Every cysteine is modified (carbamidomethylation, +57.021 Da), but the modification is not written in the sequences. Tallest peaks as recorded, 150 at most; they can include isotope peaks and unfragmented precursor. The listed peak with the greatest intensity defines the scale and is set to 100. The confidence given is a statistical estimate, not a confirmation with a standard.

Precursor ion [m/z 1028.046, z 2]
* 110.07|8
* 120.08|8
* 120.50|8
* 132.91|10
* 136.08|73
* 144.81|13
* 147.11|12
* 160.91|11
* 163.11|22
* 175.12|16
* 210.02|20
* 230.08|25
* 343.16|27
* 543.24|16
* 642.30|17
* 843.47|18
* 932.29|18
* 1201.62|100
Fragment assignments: {"175.12": "y1", "1201.62": "y10", "230.08": "b2", "343.16": "b3", "543.24": "b5", "642.30": "b6", "136.08": "Y immonium"}
Potential peptides: {"NDLEAVVLPEYPQVAELR": "90%"}
Mods: none | Calculated mass: 2054.0684 Da | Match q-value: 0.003 | Measured neutral mass: 2054.077 Da

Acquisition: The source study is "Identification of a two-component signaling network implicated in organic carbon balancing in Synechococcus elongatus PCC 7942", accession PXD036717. Sample from Synechococcus elongatus PCC 7942 = FACHB-805. The protease here was trypsin. What were the spectra measured on? Q Exactive. Fragment m/z values are singly charged equivalents where a charge could be assigned, and as recorded otherwise.